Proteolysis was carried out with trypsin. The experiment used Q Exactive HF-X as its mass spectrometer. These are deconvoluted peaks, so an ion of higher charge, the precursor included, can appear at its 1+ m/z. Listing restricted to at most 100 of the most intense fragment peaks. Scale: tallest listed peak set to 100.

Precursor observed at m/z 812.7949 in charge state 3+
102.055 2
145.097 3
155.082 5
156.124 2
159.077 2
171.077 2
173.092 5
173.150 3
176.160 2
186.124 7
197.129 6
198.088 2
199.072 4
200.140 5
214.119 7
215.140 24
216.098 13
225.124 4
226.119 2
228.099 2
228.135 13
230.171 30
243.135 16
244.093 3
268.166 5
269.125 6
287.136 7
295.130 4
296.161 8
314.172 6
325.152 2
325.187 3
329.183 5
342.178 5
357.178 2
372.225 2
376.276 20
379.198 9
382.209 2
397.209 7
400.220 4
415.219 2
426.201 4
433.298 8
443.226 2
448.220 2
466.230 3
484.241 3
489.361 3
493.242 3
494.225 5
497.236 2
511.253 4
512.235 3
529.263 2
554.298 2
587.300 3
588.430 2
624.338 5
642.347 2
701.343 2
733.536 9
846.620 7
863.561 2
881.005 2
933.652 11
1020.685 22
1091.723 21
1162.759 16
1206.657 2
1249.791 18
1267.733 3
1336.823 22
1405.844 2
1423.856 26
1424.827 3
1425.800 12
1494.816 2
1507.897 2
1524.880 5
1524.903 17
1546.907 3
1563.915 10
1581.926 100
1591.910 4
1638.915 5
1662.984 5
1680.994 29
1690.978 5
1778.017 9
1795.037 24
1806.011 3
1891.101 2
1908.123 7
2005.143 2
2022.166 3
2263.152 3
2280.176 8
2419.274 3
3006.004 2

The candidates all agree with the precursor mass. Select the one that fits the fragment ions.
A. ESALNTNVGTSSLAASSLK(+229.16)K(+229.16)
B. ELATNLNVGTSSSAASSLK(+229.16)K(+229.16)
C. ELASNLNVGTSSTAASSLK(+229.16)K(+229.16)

Choice B (ELATNLNVGTSSSAASSLK(+229.16)K(+229.16)). Matches (b and y ions) = 7 for A, 21 for B and 9 for C.

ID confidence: confident, 99%
Peak assignments:
mz,ion
376.276,y1
733.536,y2
846.620,y3
933.652,y4
1020.685,y5
1091.723,y6
1162.759,y7
1249.791,y8
1336.823,y9
1423.856,y10
1524.903,y11
1581.926,y12
1680.994,y13
1795.037,y14
1908.123,y15
2022.166,y16
243.135,b2
314.172,b3
415.219,b4
529.263,b5
642.347,b6
1405.844,y10-H2O
1563.915,y12-H2O
1662.984,y13-H2O
1778.017,y14-NH3
1891.101,y15-NH3
2005.143,y16-NH3
225.124,b2-H2O
296.161,b3-H2O
397.209,b4-H2O
511.253,b5-H2O
512.235,b5-NH3
624.338,b6-H2O
102.055,a1
215.140,a2
145.097,internal-AT-CO
155.082,internal-AT-H2O
159.077,internal-GT
173.092,internal-AT
186.124,internal-NV-CO
198.088,internal-TN-H2O
200.140,internal-NL-CO
214.119,internal-NV
216.098,internal-TN
228.135,internal-NL
269.125,internal-ATN-H2O
287.136,internal-ATN
329.183,internal-TNL
342.178,internal-NLN
400.220,internal-LATN
443.226,internal-TNLN
230.171,whole tag